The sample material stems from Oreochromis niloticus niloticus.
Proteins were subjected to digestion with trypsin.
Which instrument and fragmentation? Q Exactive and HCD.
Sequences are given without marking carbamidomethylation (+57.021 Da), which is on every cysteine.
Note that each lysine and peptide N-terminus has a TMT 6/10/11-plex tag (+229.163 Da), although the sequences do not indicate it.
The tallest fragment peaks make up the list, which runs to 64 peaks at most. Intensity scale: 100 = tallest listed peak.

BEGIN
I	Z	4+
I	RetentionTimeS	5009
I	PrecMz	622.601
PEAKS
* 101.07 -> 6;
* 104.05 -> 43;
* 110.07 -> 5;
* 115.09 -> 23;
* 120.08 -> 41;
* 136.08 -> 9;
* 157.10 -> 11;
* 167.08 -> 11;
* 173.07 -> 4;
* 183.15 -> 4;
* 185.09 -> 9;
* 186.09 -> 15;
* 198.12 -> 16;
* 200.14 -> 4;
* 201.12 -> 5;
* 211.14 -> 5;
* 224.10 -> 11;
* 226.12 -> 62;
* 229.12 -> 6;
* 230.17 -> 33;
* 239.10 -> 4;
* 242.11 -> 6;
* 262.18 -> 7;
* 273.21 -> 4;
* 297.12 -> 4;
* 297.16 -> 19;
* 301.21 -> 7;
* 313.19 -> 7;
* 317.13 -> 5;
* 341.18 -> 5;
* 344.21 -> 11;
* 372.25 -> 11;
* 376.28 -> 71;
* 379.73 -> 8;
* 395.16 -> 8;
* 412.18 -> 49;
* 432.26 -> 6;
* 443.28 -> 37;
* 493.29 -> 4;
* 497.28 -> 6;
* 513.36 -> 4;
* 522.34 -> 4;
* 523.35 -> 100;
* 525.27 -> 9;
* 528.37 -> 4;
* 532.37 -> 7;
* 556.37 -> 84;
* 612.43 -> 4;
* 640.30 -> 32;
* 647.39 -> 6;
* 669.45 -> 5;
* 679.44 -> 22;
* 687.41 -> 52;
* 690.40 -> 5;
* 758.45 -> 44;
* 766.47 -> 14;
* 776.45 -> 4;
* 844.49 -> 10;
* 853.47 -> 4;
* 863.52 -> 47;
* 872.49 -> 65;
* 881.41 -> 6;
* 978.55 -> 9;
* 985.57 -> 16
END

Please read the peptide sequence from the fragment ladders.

Precursor (4+) at m/z 622.601: neutral mass 2486.375 Da.

The y series is read from the C-terminus and starts from water plus a proton (19.018):
y1 376.28: +357.26 = K(+229.16)
y2 523.35: +147.07 = F
y ion 679.44: +156.09 = tentatively R, or G + V, order unknown
y ion 766.47: +87.03 = S
y ion 863.52: +97.05 = P
y ion 978.55: +115.03 = D
Taking the last y ion from MH+ leaves 1508.83 = unidentified residues

In the b series, reading runs from the N-terminus and begins at a proton (1.007):
b1 301.21: +300.20 = A with the terminal +229.16
b2 372.25: +71.04 = A
b3 443.28: +71.03 = A
b4 556.37: +113.09 = L/I
b5 687.41: +131.04 = M
b6 758.45: +71.04 = A
b7 872.49: +114.04 = N
b8 985.57: +113.08 = L/I

The complement of y 978.55 lies 524.27 from b 985.57: unidentified residues

So far the sequence reads AAALMANL[gap 524.27]DPS[gap 156.09]FK, with masses in place of the unread parts. L is written for L/I.

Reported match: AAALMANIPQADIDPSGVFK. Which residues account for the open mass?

524.27: PQADI, 524.259 by calculation
156.09: GV, 156.090 by calculation
Peptide mass: 2486.361 Da (calculated).

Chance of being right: 99%
Fragment ions:
| m/z | ion |
|---|---|
| 101.07 | imm(Q) |
| 104.05 | imm(M) |
| 120.08 | imm(F) |
| 157.10 | int GV |
| 167.08 | int PS-H2O |
| 183.15 | int IP-CO |
| 185.09 | int PS |
| 186.09 | int AN |
| 198.12 | int PQ-CO |
| 201.12 | int DI-CO |
| 211.14 | int IP |
| 224.10 | int PSG-H2O |
| 226.12 | int PQ |
| 229.12 | int DI |
| 230.17 | tag ion |
| 242.11 | int PSG |
| 262.18 | y2++ |
| 273.21 | a1 |
| 297.16 | int PQA |
| 301.21 | b1 |
| 317.13 | int MAN |
| 341.18 | int PSGV |
| 372.25 | b2 |
| 376.28 | y1 |
| 412.18 | int PQAD |
| 432.26 | y6++ |
| 443.28 | b3 |
| 523.35 | y2 |
| 525.27 | int PQADI |
| 528.37 | a4 |
| 556.37 | b4 |
| 640.30 | int PQADID |
| 679.44 | y4 |
| 687.41 | b5 |
| 758.45 | b6 |
| 766.47 | y5 |
| 844.49 | a7 |
| 863.52 | y6 |
| 872.49 | b7 |
| 978.55 | y7 |
| 985.57 | b8 |